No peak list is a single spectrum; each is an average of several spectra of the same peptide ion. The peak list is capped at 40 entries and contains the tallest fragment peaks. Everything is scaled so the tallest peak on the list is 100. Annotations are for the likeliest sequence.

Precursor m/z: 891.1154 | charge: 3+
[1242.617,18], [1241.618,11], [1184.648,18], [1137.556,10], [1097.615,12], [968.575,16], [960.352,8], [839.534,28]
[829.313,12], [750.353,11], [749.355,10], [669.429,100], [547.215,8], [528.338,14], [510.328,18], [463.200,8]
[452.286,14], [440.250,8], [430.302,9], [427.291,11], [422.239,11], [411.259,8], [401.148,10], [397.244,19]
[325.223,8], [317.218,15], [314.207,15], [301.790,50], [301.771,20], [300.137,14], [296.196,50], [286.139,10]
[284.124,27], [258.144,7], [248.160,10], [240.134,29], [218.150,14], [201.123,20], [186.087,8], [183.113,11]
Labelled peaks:
183.113 b2-H2O
186.087 QG internal
201.123 b2
218.150 y2
240.134 PAA internal
296.196 b3-H2O
314.207 b3
317.218 y3
401.148 PGMD internal
427.291 b4
430.302 y4
452.286 PAALV internal
510.328 b5-H2O
528.338 b5
669.429 y7
839.534 y9
968.575 y10
1097.615 y11
1184.648 y12
Match: VTILTPGMDEQGNMSEEGIPAALVAK
ID confidence: 99%
Also possible: none in contention
Modified residues: none | Elemental formula: C114H191N29O40S2 | Protein match: Constitutive lysine decarboxylase (ldcC, P52095) | Protein's organism: Escherichia coli | Order taken from the database: V1-T2, P6-M14, G18-I19, P20-A22, A25-K26

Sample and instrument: Biological source: Escherichia coli. The technique used to fragment the peptides was HCD.